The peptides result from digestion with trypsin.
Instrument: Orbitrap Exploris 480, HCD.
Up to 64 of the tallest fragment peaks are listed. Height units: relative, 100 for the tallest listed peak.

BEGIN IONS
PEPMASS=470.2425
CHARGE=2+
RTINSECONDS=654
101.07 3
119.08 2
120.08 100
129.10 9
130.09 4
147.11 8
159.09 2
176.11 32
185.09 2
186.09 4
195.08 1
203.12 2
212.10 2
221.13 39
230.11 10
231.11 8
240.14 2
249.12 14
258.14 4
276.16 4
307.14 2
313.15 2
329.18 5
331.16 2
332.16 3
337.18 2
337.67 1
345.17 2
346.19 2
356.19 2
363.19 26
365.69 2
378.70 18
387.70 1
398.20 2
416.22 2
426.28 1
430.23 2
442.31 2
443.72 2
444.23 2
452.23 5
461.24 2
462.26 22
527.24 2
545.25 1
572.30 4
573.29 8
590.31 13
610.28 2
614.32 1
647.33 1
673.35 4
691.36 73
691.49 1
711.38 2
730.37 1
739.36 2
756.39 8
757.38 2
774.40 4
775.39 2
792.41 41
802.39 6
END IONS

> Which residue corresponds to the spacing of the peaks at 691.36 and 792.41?
Gap: 101.05 | Match: threonine (T) | Residue mass: 101.05

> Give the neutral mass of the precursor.
The m/z less the proton mass (1.00728), all multiplied by 2, is 938.470 Da.

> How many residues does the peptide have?
It has 8 residues.

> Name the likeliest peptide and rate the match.
FTTQVSEK, near certain

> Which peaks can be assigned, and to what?
m/z 120.08: immonium F
m/z 691.36: y6
m/z 792.41: y7
m/z 221.13: a2
m/z 363.19: y3
m/z 462.26: y4
m/z 249.12: b2
m/z 590.31: y5
m/z 230.11: internal TQ
m/z 129.10: y1-H2O
m/z 231.11: b2-H2O
m/z 147.11: y1
m/z 573.29: y5-NH3
m/z 329.18: internal TQV
m/z 774.40: y7-H2O
m/z 673.35: y6-H2O
m/z 130.09: y1-NH3
m/z 572.30: y5-H2O
m/z 258.14: y2-H2O
m/z 276.16: y2
m/z 332.16: b3-H2O
m/z 101.07: immonium Q
m/z 331.16: internal TTQ
m/z 430.23: internal TTQV
m/z 461.24: parent-H2O^2+
m/z 337.18: y6-H2O^2+
m/z 346.19: y6^2+
m/z 212.10: internal TQ-H2O
m/z 416.22: internal TQVS
m/z 345.17: y3-H2O
m/z 337.67: y6-NH3^2+
m/z 387.70: y7-H2O^2+